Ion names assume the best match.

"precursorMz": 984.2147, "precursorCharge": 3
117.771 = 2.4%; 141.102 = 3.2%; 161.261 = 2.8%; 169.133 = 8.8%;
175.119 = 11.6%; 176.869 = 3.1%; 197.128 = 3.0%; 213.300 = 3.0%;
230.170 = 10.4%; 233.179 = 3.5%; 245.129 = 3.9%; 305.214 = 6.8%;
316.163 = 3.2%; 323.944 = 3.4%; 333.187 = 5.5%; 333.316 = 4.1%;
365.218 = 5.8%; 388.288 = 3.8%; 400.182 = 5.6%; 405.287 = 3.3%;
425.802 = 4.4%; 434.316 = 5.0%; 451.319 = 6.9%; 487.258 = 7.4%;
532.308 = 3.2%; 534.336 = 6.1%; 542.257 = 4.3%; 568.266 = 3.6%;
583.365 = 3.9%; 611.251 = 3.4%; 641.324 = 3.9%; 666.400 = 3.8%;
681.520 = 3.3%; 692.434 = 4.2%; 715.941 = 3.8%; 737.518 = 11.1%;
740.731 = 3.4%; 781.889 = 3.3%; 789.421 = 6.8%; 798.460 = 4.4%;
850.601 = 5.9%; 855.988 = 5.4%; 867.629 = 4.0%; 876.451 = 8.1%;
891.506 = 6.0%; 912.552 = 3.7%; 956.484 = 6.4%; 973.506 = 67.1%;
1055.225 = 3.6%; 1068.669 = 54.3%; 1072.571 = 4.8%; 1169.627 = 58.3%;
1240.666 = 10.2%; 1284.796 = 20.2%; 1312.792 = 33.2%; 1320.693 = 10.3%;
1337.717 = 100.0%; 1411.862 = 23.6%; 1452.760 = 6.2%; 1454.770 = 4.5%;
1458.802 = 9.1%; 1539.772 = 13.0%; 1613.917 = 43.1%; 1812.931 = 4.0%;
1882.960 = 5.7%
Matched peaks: y1 +R at 175.12, y3 +SA at 333.19, y8 at 789.42, y9 +S at 876.45, y10 +P at 973.51, y10++ at 487.26, y11 +V at 1072.57, y12 +P at 1169.63, y13 +A at 1240.67, y14 +P at 1337.72, y16 +SD at 1539.77, y19 +PFV at 1882.96, b1 +(+304.21)-K(+304.21) at 737.52, b2 +L at 850.60, b2++ at 425.80, b3 +W(+31.99) at 1068.67, b4++ +P at 583.37, b5 +F at 1312.79, b6 +V at 1411.86, b8 +SD at 1613.92, b9++ +P at 855.99, b10++ +A at 891.51, y3-NH3 at 316.16, y10-NH3 at 956.48, y14-NH3 at 1320.69, b8-H2O++ at 798.46, a5 at 1284.80, internal PV-CO at 169.13, internal PV at 197.13, internal PF at 245.13, internal PAPV at 365.22, internal PSSQ at 400.18, internal PSSQAA at 542.26, whole tag at 305.21
Peptide matches:
- (+304.21)-K(+304.21)LW(+31.99)PFVSDPAPVPSSQAAVSAR [probable]
Mods: a TMTpro tag on the N-terminus, a TMTpro tag on K1 and dioxidation on W3; Error: +0.5 ppm; Matched intensity: 81%; Bonds covered: 15 of 21; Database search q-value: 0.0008; Source protein: Syntaxin-binding protein 2 (Stxbp2, Q64324); Organism: Mus musculus; Neutral mass: 2949.622 Da

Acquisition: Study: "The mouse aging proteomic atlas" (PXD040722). The sample was obtained from Mus musculus. The digestion used trypsin. What were the spectra measured on? Orbitrap Fusion Lumos.